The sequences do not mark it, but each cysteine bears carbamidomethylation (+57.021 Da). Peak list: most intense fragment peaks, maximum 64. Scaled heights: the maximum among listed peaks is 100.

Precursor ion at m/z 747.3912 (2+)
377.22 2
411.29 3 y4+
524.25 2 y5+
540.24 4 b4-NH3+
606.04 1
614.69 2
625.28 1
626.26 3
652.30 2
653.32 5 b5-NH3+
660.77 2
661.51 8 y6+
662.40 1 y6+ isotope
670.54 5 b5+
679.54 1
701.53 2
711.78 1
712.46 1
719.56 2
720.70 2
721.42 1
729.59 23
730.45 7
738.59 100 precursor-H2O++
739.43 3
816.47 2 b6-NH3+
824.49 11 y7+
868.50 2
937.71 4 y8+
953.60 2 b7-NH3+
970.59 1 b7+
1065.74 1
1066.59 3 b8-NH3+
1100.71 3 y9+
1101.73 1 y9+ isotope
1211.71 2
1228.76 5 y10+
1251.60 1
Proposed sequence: QHQYIYHIGQAK(+8)
P(correct): 0.99
Mods: a heavy SILAC label on K12
Precursor error: +0.8 ppm
Explained intensity: 72%
Cleavages seen: 7 of 11
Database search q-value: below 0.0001
Protein match: Uncharacterized protein (NWMN_2348, A0A0H3KAA6)
Species: Staphylococcus aureus
Observed mass: 1492.768 Da
Order not fixed by the main ion series: Q1-H2, G9-K12

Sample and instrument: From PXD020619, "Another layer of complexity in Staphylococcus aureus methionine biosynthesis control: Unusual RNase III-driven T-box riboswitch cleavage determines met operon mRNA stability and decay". The specimen is from Staphylococcus aureus subsp. aureus str. Newman. Digestion protease: trypsin. Note that fragmentation was by CID. The fragment scans are low resolution (about ±0.5 m/z).